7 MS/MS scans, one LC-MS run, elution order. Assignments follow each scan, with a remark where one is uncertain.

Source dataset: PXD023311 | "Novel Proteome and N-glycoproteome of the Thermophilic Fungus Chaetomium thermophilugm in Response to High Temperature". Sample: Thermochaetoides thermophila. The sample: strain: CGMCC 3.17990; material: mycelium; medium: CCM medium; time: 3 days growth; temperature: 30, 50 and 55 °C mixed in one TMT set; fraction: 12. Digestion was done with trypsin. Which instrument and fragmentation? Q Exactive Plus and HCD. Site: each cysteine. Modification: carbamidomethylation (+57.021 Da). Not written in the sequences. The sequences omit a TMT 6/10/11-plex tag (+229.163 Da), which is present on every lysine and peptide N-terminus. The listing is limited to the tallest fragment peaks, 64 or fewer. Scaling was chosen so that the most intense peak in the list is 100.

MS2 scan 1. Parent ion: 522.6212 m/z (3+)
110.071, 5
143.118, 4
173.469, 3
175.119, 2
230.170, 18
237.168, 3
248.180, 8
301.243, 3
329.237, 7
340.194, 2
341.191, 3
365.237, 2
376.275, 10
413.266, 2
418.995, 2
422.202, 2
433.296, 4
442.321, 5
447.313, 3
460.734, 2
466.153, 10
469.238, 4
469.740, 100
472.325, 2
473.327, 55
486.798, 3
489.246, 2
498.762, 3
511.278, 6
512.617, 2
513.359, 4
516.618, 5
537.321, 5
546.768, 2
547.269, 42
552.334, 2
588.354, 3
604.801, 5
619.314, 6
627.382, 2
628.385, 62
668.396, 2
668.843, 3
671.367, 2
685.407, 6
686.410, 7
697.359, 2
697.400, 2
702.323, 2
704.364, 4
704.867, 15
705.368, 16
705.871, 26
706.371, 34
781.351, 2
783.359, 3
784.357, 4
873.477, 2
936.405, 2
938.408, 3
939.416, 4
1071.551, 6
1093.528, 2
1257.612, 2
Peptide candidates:
#1 VLADGPSSDPK, carrying a sodium ion in place of a proton (+21.982 Da) at an undetermined site	90%
Peaks accounted for:
110.071, 5 (n/a)
143.118, 4 (n/a)
173.469, 3 (n/a)
175.119, 2 (n/a)
230.170, 18 (whole tag)
237.168, 3 (y2(2+))
248.180, 8 (n/a)
301.243, 3 (a1)
329.237, 7 (b1)
340.194, 2 (n/a)
341.191, 3 (n/a)
365.237, 2 (n/a)
376.275, 10 (y1)
413.266, 2 (n/a)
418.995, 2 (n/a)
422.202, 2 (n/a)
433.296, 4 (n/a)
442.321, 5 (b2)
447.313, 3 (n/a)
460.734, 2 (y7-18(2+))
466.153, 10 (n/a)
469.238, 4 (n/a)
469.740, 100 (y7(2+))
472.325, 2 (n/a)
473.327, 55 (y2)
486.798, 3 (n/a)
489.246, 2 (n/a)
498.762, 3 (n/a)
511.278, 6 (n/a)
512.617, 2 (n/a)
513.359, 4 (b3)
516.618, 5 (prec-18(3+))
537.321, 5 (n/a)
546.768, 2 (n/a)
547.269, 42 (n/a)
552.334, 2 (n/a)
588.354, 3 (n/a)
604.801, 5 (n/a)
619.314, 6 (y10(2+))
627.382, 2 (n/a)
628.385, 62 (b4)
668.396, 2 (n/a)
668.843, 3 (n/a)
671.367, 2 (n/a)
685.407, 6 (b5)
686.410, 7 (n/a)
697.359, 2 (n/a)
697.400, 2 (n/a)
702.323, 2 (n/a)
704.364, 4 (n/a)
704.867, 15 (n/a)
705.368, 16 (n/a)
705.871, 26 (n/a)
706.371, 34 (n/a)
781.351, 2 (n/a)
783.359, 3 (n/a)
784.357, 4 (n/a)
873.477, 2 (n/a)
936.405, 2 (n/a)
938.408, 3 (n/a)
939.416, 4 (n/a)
1071.551, 6 (n/a)
1093.528, 2 (b9)
1257.612, 2 (n/a)

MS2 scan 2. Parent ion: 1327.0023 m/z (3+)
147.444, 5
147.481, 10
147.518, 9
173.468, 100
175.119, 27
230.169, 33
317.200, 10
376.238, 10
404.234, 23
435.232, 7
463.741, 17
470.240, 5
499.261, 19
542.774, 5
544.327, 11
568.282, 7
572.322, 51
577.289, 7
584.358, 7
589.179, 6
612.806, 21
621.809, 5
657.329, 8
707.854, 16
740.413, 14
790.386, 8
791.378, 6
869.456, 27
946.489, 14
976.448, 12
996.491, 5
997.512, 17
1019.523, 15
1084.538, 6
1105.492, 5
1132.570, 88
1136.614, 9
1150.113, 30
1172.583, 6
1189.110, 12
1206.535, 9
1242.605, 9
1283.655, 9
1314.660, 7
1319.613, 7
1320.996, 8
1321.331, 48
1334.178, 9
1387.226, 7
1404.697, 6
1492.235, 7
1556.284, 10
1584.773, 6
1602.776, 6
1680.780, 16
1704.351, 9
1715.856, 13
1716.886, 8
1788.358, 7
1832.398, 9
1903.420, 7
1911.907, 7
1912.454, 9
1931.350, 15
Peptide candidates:
#1 SSPAPAEGASSAATSTIPEKPTYLTEGESQVWDR	99%
Peaks accounted for:
147.444, 5 (n/a)
147.481, 10 (n/a)
147.518, 9 (n/a)
173.468, 100 (n/a)
175.119, 27 (y1)
230.169, 33 (whole tag)
317.200, 10 (b1)
376.238, 10 (a2)
404.234, 23 (b2)
435.232, 7 (n/a)
463.741, 17 (n/a)
470.240, 5 (n/a)
499.261, 19 (n/a)
542.774, 5 (n/a)
544.327, 11 (a4)
568.282, 7 (n/a)
572.322, 51 (b4)
577.289, 7 (n/a)
584.358, 7 (int(PEK))
589.179, 6 (n/a)
612.806, 21 (n/a)
621.809, 5 (n/a)
657.329, 8 (n/a)
707.854, 16 (n/a)
740.413, 14 (b6)
790.386, 8 (y6)
791.378, 6 (n/a)
869.456, 27 (b7)
946.489, 14 (n/a)
976.448, 12 (y8)
996.491, 5 (n/a)
997.512, 17 (b9)
1019.523, 15 (y15(2+))
1084.538, 6 (b10)
1105.492, 5 (y9)
1132.570, 88 (y17(2+))
1136.614, 9 (n/a)
1150.113, 30 (b20(2+))
1172.583, 6 (n/a)
1189.110, 12 (y18(2+))
1206.535, 9 (y10)
1242.605, 9 (b12)
1283.655, 9 (n/a)
1314.660, 7 (n/a)
1319.613, 7 (y11)
1320.996, 8 (prec-18(3+))
1321.331, 48 (prec-17(3+))
1334.178, 9 (n/a)
1387.226, 7 (b24(2+))
1404.697, 6 (y23(2+))
1492.235, 7 (n/a)
1556.284, 10 (n/a)
1584.773, 6 (b16-18)
1602.776, 6 (b16)
1680.780, 16 (y14)
1704.351, 9 (y30(2+))
1715.856, 13 (b17)
1716.886, 8 (n/a)
1788.358, 7 (y32(2+))
1832.398, 9 (n/a)
1903.420, 7 (n/a)
1911.907, 7 (n/a)
1912.454, 9 (n/a)
1931.350, 15 (n/a)

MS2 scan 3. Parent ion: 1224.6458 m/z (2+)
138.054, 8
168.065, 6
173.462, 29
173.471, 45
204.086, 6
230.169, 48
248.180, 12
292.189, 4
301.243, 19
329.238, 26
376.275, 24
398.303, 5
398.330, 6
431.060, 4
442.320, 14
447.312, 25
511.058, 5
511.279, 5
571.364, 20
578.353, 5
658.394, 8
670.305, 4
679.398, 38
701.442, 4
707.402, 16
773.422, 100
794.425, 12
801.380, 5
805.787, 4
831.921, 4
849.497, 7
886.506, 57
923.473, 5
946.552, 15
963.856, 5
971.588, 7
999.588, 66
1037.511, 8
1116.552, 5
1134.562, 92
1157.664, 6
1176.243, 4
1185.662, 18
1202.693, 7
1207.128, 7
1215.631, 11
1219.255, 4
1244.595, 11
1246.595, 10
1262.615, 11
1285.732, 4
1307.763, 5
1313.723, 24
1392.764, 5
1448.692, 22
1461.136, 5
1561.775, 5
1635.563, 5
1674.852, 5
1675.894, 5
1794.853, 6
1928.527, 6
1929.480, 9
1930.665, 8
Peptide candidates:
#1 VLESDIIWQPNEDTMAK isolated at M+1	99%
Peaks accounted for:
138.054, 8 (n/a)
168.065, 6 (n/a)
173.462, 29 (n/a)
173.471, 45 (n/a)
204.086, 6 (n/a)
230.169, 48 (whole tag)
248.180, 12 (n/a)
292.189, 4 (n/a)
301.243, 19 (a1)
329.238, 26 (b1)
376.275, 24 (y1)
398.303, 5 (n/a)
398.330, 6 (n/a)
431.060, 4 (n/a)
442.320, 14 (b2)
447.312, 25 (y2)
511.058, 5 (n/a)
511.279, 5 (n/a)
571.364, 20 (b3)
578.353, 5 (y3)
658.394, 8 (b4)
670.305, 4 (n/a)
679.398, 38 (y4)
701.442, 4 (n/a)
707.402, 16 (n/a)
773.422, 100 (b5)
794.425, 12 (y5)
801.380, 5 (n/a)
805.787, 4 (n/a)
831.921, 4 (n/a)
849.497, 7 (n/a)
886.506, 57 (b6)
923.473, 5 (y6)
946.552, 15 (n/a)
963.856, 5 (n/a)
971.588, 7 (a7)
999.588, 66 (b7)
1037.511, 8 (y7)
1116.552, 5 (y8-18)
1134.562, 92 (y8)
1157.664, 6 (a8)
1176.243, 4 (n/a)
1185.662, 18 (b8)
1202.693, 7 (n/a)
1207.128, 7 (n/a)
1215.631, 11 (prec-17(2+))
1219.255, 4 (n/a)
1244.595, 11 (n/a)
1246.595, 10 (n/a)
1262.615, 11 (y9)
1285.732, 4 (a9)
1307.763, 5 (n/a)
1313.723, 24 (b9)
1392.764, 5 (b10-18)
1448.692, 22 (y10)
1461.136, 5 (n/a)
1561.775, 5 (y11)
1635.563, 5 (n/a)
1674.852, 5 (y12)
1675.894, 5 (n/a)
1794.853, 6 (n/a)
1928.527, 6 (n/a)
1929.480, 9 (n/a)
1930.665, 8 (n/a)

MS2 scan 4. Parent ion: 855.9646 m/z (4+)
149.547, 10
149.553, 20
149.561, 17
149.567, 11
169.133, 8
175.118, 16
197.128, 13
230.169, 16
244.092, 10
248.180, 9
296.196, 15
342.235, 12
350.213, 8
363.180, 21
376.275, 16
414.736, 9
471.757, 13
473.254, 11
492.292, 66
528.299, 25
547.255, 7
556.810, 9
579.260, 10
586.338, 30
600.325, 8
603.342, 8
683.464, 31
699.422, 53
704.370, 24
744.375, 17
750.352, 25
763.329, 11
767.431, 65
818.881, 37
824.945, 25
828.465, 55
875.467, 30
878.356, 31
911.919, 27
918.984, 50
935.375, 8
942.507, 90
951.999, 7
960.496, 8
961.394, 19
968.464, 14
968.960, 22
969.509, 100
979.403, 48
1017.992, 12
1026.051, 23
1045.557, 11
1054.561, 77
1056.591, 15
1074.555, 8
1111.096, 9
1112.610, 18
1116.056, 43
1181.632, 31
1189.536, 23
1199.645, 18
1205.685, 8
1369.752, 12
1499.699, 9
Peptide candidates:
#1 QDLLENLGSLGITSTDGGTISGKPN[Deamidated]GFLR isolated at M+1	90%
Peaks accounted for:
149.547, 10 (n/a)
149.553, 20 (n/a)
149.561, 17 (n/a)
149.567, 11 (n/a)
169.133, 8 (n/a)
175.118, 16 (y1)
197.128, 13 (n/a)
230.169, 16 (whole tag)
244.092, 10 (int(EN))
248.180, 9 (n/a)
296.196, 15 (n/a)
342.235, 12 (n/a)
350.213, 8 (n/a)
363.180, 21 (n/a)
376.275, 16 (n/a)
414.736, 9 (n/a)
471.757, 13 (n/a)
473.254, 11 (b2)
492.292, 66 (y4)
528.299, 25 (n/a)
547.255, 7 (n/a)
556.810, 9 (n/a)
579.260, 10 (n/a)
586.338, 30 (b3)
600.325, 8 (n/a)
603.342, 8 (y9(2+))
683.464, 31 (n/a)
699.422, 53 (b4)
704.370, 24 (y6)
744.375, 17 (n/a)
750.352, 25 (n/a)
763.329, 11 (n/a)
767.431, 65 (y13(2+))
818.881, 37 (n/a)
824.945, 25 (y14(2+))
828.465, 55 (b5)
875.467, 30 (y15(2+))
878.356, 31 (n/a)
911.919, 27 (n/a)
918.984, 50 (y16(2+))
935.375, 8 (n/a)
942.507, 90 (b6)
951.999, 7 (n/a)
960.496, 8 (y17-18(2+))
961.394, 19 (n/a)
968.464, 14 (n/a)
968.960, 22 (n/a)
969.509, 100 (y17(2+))
979.403, 48 (n/a)
1017.992, 12 (n/a)
1026.051, 23 (y18(2+))
1045.557, 11 (y19-18(2+))
1054.561, 77 (y19(2+))
1056.591, 15 (n/a)
1074.555, 8 (n/a)
1111.096, 9 (y20(2+))
1112.610, 18 (b8)
1116.056, 43 (n/a)
1181.632, 31 (b9-18)
1189.536, 23 (n/a)
1199.645, 18 (b9)
1205.685, 8 (y9)
1369.752, 12 (b11)
1499.699, 9 (n/a)

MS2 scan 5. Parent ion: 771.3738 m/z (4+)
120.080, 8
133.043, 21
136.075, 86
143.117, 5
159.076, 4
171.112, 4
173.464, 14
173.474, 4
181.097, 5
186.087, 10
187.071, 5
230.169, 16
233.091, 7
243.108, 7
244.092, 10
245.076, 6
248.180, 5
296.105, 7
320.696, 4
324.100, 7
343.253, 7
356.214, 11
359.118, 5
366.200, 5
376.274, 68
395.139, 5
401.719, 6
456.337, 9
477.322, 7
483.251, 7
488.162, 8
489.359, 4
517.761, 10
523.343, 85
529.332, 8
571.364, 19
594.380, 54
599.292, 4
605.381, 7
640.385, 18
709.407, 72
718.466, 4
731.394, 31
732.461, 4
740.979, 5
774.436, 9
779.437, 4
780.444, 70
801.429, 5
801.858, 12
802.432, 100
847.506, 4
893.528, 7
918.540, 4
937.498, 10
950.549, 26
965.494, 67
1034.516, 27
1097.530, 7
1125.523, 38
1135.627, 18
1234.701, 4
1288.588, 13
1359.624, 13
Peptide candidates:
#1 LIDCAYCYANEDEVGQGLADAFK isolated at M+2	99%
Peaks accounted for:
120.080, 8 (Imm-F)
133.043, 21 (Imm-C(cam))
136.075, 86 (Imm-Y)
143.117, 5 (int(GL-28))
159.076, 4 (int(AD-28))
171.112, 4 (int(GL))
173.464, 14 (n/a)
173.474, 4 (n/a)
181.097, 5 (n/a)
186.087, 10 (int(AN))
187.071, 5 (int(AD))
230.169, 16 (whole tag)
233.091, 7 (n/a)
243.108, 7 (int(GQG))
244.092, 10 (int(NE))
245.076, 6 (int(ED))
248.180, 5 (n/a)
296.105, 7 (int(YC-28))
320.696, 4 (n/a)
324.100, 7 (int(YC))
343.253, 7 (b1)
356.214, 11 (n/a)
359.118, 5 (int(NED))
366.200, 5 (n/a)
376.274, 68 (y1)
395.139, 5 (int(CAY))
401.719, 6 (n/a)
456.337, 9 (b2)
477.322, 7 (n/a)
483.251, 7 (n/a)
488.162, 8 (int(NEDE))
489.359, 4 (n/a)
517.761, 10 (n/a)
523.343, 85 (y2)
529.332, 8 (n/a)
571.364, 19 (b3)
594.380, 54 (y3)
599.292, 4 (n/a)
605.381, 7 (n/a)
640.385, 18 (n/a)
709.407, 72 (y4)
718.466, 4 (n/a)
731.394, 31 (b4)
732.461, 4 (n/a)
740.979, 5 (n/a)
774.436, 9 (a5)
779.437, 4 (n/a)
780.444, 70 (y5)
801.429, 5 (n/a)
801.858, 12 (n/a)
802.432, 100 (b5)
847.506, 4 (n/a)
893.528, 7 (y6)
918.540, 4 (n/a)
937.498, 10 (a6)
950.549, 26 (y7)
965.494, 67 (b6)
1034.516, 27 (n/a)
1097.530, 7 (a7)
1125.523, 38 (b7)
1135.627, 18 (y9)
1234.701, 4 (y10)
1288.588, 13 (b8)
1359.624, 13 (b9)

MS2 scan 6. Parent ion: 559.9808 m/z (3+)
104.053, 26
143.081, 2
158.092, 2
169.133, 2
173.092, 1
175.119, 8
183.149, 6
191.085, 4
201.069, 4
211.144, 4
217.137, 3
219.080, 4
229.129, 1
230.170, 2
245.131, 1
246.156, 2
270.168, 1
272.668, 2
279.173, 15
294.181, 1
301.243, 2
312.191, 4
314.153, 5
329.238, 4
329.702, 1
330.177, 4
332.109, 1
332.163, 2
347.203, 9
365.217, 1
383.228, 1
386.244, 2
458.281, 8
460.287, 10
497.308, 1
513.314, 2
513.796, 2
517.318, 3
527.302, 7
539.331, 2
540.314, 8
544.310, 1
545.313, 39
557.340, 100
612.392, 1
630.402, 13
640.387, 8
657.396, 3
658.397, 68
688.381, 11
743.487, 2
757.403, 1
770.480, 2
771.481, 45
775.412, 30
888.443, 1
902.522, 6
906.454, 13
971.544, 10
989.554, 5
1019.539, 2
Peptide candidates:
#1 VESILMSMPLTAR isolated at M+1	99%
Peaks accounted for:
104.053, 26 (Imm-M)
143.081, 2 (n/a)
158.092, 2 (y1-17)
169.133, 2 (n/a)
173.092, 1 (int(TA))
175.119, 8 (y1)
183.149, 6 (int(PL-28))
191.085, 4 (int(MS-28))
201.069, 4 (int(MS-18))
211.144, 4 (int(PL))
217.137, 3 (int(LM-28))
219.080, 4 (int(MS))
229.129, 1 (y2-17)
230.170, 2 (whole tag)
245.131, 1 (int(LM))
246.156, 2 (y2)
270.168, 1 (y5-18(2+))
272.668, 2 (n/a)
279.173, 15 (y5(2+))
294.181, 1 (int(PLT-18))
301.243, 2 (a1)
312.191, 4 (int(PLT))
314.153, 5 (int(LMS-18))
329.238, 4 (b1)
329.702, 1 (n/a)
330.177, 4 (y3-17)
332.109, 1 (n/a)
332.163, 2 (int(LMS))
347.203, 9 (y3)
365.217, 1 (n/a)
383.228, 1 (int(PLTA))
386.244, 2 (n/a)
458.281, 8 (b2)
460.287, 10 (y4)
497.308, 1 (n/a)
513.314, 2 (n/a)
513.796, 2 (n/a)
517.318, 3 (a3)
527.302, 7 (b3-18)
539.331, 2 (y5-18)
540.314, 8 (y5-17)
544.310, 1 (n/a)
545.313, 39 (b3)
557.340, 100 (y5)
612.392, 1 (n/a)
630.402, 13 (a4)
640.387, 8 (b4-18)
657.396, 3 (n/a)
658.397, 68 (b4)
688.381, 11 (y6)
743.487, 2 (a5)
757.403, 1 (y7-18)
770.480, 2 (n/a)
771.481, 45 (b5)
775.412, 30 (y7)
888.443, 1 (y8-18)
902.522, 6 (b6)
906.454, 13 (y8)
971.544, 10 (b7-18)
989.554, 5 (b7)
1019.539, 2 (y9)

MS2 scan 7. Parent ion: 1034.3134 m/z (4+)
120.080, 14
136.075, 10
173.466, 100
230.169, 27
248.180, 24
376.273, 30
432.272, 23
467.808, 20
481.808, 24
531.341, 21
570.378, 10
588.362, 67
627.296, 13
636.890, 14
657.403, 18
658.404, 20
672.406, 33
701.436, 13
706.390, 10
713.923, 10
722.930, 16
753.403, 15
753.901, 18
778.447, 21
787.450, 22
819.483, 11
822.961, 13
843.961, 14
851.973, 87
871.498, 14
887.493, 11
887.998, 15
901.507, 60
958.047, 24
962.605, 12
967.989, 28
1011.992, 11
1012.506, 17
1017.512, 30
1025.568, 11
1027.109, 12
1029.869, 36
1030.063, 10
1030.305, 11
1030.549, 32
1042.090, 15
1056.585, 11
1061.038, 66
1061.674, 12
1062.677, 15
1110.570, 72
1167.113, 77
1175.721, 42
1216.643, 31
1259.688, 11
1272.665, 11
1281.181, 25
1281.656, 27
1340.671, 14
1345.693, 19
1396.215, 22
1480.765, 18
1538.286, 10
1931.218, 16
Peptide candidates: unassigned